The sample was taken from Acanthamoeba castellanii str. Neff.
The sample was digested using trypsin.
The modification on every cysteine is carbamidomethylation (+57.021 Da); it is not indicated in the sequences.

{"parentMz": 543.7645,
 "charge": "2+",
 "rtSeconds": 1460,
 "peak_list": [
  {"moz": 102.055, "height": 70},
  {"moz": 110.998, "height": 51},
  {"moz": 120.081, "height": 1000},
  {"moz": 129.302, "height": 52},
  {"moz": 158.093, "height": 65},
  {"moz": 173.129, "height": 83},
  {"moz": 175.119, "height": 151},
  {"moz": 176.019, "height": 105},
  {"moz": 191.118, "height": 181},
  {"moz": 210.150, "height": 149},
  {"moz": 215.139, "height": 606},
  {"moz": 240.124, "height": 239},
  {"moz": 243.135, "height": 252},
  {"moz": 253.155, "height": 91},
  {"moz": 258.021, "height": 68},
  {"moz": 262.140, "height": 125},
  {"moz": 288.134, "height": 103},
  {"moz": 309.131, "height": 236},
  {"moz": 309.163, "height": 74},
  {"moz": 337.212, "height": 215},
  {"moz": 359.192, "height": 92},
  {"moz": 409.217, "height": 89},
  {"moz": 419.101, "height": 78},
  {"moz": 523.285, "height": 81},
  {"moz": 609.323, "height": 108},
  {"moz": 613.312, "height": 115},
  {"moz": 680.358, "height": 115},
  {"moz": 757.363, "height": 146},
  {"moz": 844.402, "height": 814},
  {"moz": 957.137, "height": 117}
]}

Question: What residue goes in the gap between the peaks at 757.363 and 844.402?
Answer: Observed 87.039, residue mass 87.032, matched to serine (S).

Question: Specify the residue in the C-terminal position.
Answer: Arginine, symbol R.

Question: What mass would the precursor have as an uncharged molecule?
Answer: It comes to 1085.514 Da, via (m/z − 1.00728) × 2.

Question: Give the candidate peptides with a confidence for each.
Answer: LESGSGFSFR
Est. probability: 0.99

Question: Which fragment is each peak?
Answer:
m/z 102.06: immonium E
m/z 120.08: immonium F
m/z 158.09: y1-NH3
m/z 175.12: y1
m/z 215.14: a2
m/z 243.14: b2
m/z 409.22: y3
m/z 613.31: y5
m/z 757.36: y7
m/z 844.40: y8

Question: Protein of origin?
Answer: NHL repeatcontaining protein (ACA1_366130, L8GLW2), residues 156 to 165.

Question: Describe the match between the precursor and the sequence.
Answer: +0.3 ppm, based on a calculated m/z of 543.7644.